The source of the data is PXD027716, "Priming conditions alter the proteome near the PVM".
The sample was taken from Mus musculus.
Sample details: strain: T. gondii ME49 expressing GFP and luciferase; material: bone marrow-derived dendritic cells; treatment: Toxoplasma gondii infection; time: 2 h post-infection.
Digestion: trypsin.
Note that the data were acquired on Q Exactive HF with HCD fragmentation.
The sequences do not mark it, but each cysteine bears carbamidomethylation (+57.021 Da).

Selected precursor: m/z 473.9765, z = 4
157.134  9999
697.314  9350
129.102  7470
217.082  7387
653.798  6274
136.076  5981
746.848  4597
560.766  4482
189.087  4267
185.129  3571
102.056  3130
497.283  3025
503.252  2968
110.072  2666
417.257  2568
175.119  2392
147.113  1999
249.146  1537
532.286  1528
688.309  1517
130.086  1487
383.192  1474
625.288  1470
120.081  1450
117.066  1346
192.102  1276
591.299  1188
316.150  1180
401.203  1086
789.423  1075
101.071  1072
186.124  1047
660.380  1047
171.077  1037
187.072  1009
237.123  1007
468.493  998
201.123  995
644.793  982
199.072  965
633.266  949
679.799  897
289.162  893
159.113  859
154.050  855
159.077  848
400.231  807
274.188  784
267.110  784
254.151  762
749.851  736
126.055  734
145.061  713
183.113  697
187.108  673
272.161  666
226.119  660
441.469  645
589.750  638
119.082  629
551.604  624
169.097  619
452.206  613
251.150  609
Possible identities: {"ALSEVSGEDSEEKDNRK": "99%"}
Modified residues: none
Calculated monoisotopic mass: 1891.8759 Da
Cleavages seen: 13 of 16
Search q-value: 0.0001
Source protein: Volume-regulated anion channel subunit LRRC8C (Lrrc8c, Q8R502)
Protein's organism: Mus musculus
Identified fragments:
147.11 → y1 +K
417.26 → y3 +NR
532.29 → y4 +D
660.38 → y5 +K
789.42 → y6 +E
503.25 → y8++ +SE
560.77 → y9++ +D
625.29 → y10++ +E
653.80 → y11++ +G
697.31 → y12++ +S
746.85 → y13++ +V
185.13 → b2 +AL
272.16 → b3 +S
401.20 → b4 +E
129.10 → y1-H2O
130.09 → y1-NH3
400.23 → y3-NH3
644.79 → y11-H2O++
688.31 → y12-H2O++
254.15 → b3-H2O
383.19 → b4-H2O
157.13 → a2
117.07 → int(SG-CO)
145.06 → int(SG)
159.08 → int(GE-CO)
159.11 → int(VS-CO)
169.10 → int(VS-H2O)
183.11 → int(LS-H2O)
187.07 → int(GE)
187.11 → int(VS)
189.09 → int(SE-CO)
199.07 → int(SE-H2O)
201.12 → int(LS)
217.08 → int(SE)
316.15 → int(SEV)
102.06 → imm E